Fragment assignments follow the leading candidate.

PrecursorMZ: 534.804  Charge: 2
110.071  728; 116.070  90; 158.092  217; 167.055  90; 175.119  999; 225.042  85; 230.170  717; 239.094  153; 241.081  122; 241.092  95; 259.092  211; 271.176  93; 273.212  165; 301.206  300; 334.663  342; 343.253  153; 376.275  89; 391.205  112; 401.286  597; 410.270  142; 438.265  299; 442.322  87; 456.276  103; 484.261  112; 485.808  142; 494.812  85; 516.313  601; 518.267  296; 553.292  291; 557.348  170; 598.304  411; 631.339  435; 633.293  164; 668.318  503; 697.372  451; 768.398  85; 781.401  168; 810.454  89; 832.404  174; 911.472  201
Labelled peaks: 175.119 y(1), 110.071 imm(H), 230.170 whole tag, 516.313 y(4), 401.286 y(3), 668.318 b(4), 631.339 y(5), 334.663 b(4)^2, 301.206 b(1), 438.265 b(2), 553.292 b(3), 158.092 y(1)-NH3, 781.401 b(5), 273.212 a(1), 410.270 a(2), 391.205 b(5)^2, 271.176 y(2)-NH3, 768.398 y(6)
Peptide call: [+229.1629]-AHN[+0.9840]DLIR - very strong
Modifications: a TMT 6/10/11-plex tag on the N-terminus and deamidation on N3
Chemical formula: C43[13C]4H78N13[15N]O14
Share of listed intensity explained: 66%
Backbone bonds with an ion: 6 of 6
Precursor neutral mass: 1067.593 Da

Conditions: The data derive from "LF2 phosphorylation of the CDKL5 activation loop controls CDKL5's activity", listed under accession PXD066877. In terms of species, the sample is from Chlamydomonas reinhardtii. The sample: method: TMT 6-plex, Q Exactive Plus. The proteins underwent trypsin digestion. These are HCD spectra.